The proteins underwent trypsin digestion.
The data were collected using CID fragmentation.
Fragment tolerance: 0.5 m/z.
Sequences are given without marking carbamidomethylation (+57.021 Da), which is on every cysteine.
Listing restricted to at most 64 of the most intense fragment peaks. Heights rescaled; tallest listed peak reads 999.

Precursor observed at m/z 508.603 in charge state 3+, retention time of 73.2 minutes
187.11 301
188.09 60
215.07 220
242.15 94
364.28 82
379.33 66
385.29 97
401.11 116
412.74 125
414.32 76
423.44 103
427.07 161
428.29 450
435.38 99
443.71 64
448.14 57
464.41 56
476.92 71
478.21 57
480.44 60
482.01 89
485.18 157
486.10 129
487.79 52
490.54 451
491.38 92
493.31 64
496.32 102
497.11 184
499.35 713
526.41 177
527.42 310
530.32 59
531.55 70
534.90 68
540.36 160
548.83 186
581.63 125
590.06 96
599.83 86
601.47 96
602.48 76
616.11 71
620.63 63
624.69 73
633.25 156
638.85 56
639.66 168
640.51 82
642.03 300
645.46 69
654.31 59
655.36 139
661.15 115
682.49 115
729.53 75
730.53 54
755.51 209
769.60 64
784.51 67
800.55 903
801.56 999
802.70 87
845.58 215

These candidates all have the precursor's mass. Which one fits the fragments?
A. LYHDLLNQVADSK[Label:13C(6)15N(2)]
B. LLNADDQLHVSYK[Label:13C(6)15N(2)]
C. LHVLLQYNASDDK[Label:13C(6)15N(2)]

LYHDLLNQVADSK[Label:13C(6)15N(2)], listed as A. Matches among the b and y ions: 14 for A, 4 for B and 4 for C.

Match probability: 99%
Identified fragments: 242.15 (y2) | 385.29 (y7++) | 414.32 (b3) | 428.29 (y4) | 435.38 (b7++) | 490.54 (b8-H2O++) | 499.35 (b8++) | 527.42 (y5) | 548.83 (b9++) | 642.03 (b11++) | 655.36 (y6) | 755.51 (b6) | 769.60 (y7)